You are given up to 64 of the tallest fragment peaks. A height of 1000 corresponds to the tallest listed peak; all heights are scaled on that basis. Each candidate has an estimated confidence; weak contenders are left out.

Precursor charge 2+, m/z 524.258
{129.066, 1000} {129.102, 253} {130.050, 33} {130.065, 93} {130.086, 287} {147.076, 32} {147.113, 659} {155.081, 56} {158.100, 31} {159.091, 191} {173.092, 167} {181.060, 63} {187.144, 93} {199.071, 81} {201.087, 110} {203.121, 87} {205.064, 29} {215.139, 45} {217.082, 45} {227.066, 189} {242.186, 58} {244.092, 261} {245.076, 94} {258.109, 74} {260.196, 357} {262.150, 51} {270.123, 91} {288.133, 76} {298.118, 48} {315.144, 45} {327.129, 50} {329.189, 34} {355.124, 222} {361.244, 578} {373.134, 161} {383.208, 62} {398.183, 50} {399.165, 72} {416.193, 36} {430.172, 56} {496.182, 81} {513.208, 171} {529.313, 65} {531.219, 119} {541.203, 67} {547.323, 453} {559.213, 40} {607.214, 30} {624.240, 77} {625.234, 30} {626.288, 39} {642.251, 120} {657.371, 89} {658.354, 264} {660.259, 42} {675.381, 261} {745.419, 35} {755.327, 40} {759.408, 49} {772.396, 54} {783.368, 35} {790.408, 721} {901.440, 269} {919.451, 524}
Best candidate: GAEDQWTLK (99%)
Formula: C46H70N12O16; Share of listed intensity explained: 83%; Cleavages seen: 7 of 8; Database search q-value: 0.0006; Termini: one end was not made by the enzyme
Ion assignments: 129.066 -> b2; 129.102 -> y1-H2O; 130.086 -> y1-NH3; 147.113 -> y1; 159.091 -> Imm-W; 173.092 -> internal AE-CO; 187.144 -> internal TL-CO; 201.087 -> internal AE; 215.139 -> internal TL; 217.082 -> internal ED-CO; 227.066 -> internal ED-H2O; 242.186 -> y2-H2O; 244.092 -> internal DQ; 245.076 -> internal ED; 258.109 -> b3; 260.196 -> y2; 270.123 -> internal WT-H2O; 288.133 -> internal WT; 315.144 -> internal QW; 329.189 -> y5-H2O++; 355.124 -> b4-H2O; 361.244 -> y3; 373.134 -> b4; 398.183 -> internal QWT-H2O; 416.193 -> internal QWT; 430.172 -> internal DQW; 529.313 -> y4-H2O; 531.219 -> internal DQWT; 547.323 -> y4; 559.213 -> internal EDQW; 657.371 -> y5-H2O; 658.354 -> y5-NH3; 675.381 -> y5; 772.396 -> y6-H2O; 790.408 -> y6; 901.440 -> y7-H2O; 919.451 -> y7

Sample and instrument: Sample organism: Marchantia polymorpha. The protein sample was treated with trypsin for digestion. Acquisition details: instrument Orbitrap Exploris 480, fragmentation HCD.